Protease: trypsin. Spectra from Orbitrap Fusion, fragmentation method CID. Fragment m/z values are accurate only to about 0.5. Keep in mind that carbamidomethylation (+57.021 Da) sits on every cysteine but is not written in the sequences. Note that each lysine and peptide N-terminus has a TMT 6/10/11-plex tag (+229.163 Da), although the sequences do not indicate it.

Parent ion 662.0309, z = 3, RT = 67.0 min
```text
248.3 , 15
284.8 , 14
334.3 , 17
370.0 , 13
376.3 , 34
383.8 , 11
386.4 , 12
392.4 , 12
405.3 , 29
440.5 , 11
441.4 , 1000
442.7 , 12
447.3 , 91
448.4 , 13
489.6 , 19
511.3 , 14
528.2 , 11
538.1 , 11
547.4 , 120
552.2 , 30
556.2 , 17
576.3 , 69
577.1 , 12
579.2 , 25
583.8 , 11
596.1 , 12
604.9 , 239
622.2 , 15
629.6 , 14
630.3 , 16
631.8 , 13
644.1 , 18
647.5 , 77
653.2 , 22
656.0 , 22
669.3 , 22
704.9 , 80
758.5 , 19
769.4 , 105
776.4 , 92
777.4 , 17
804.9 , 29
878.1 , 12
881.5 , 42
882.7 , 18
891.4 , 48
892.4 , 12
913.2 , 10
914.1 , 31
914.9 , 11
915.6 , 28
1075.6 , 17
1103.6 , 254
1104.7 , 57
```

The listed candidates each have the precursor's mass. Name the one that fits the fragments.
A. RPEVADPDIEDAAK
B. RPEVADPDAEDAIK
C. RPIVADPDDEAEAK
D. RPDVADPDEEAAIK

Answer: C
A count of matched b and y ions gives 5 for A, 4 for B, 20 for C and 7 for D.

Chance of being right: 99%
Annotated peaks: 441.4: b6^2, 1103.6: y8, 604.9: b9^2, 547.4: b8^2, 769.4: b12^2, 776.4: y5, 447.3: y2, 704.9: b11^2, 647.5: y4, 576.3: y3, 1104.7: y8 M+1, 891.4: y6, 881.5: b6, 376.3: y1, 552.2: y8^2, 804.9: b13^2, 669.3: b10^2, 777.4: y5 M+1, 448.4: y2 M+1, 892.4: y6 M+1, 577.1: y3 M+1